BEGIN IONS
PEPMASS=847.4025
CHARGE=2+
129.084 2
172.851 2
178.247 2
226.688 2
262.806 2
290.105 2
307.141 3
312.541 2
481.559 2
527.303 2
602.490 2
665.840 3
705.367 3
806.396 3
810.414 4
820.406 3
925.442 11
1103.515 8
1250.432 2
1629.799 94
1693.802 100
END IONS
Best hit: AVEARPADDGFGSM[Oxidation]VR (60%)
Ions assigned: 527.303 is b5, 705.367 is y7-CH4SO, 810.414 is b8, 925.442 is b9, 1103.515 is y11-CH4SO, 1693.802 is precursor

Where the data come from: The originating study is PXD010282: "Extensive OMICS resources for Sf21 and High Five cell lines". Organisms in this study: Spodoptera frugiperda and Trichoplusia ni. The sample: strain: High Five; material: cells; extract: tryptic peptides, high pH reversed-phase prefractionated; method: MaxQuant Andromeda peak list, HCD FTMS. The protein sample was treated with trypsin for digestion. Multiply charged fragments may be listed at their singly charged m/z, since the data were charge-deconvoluted.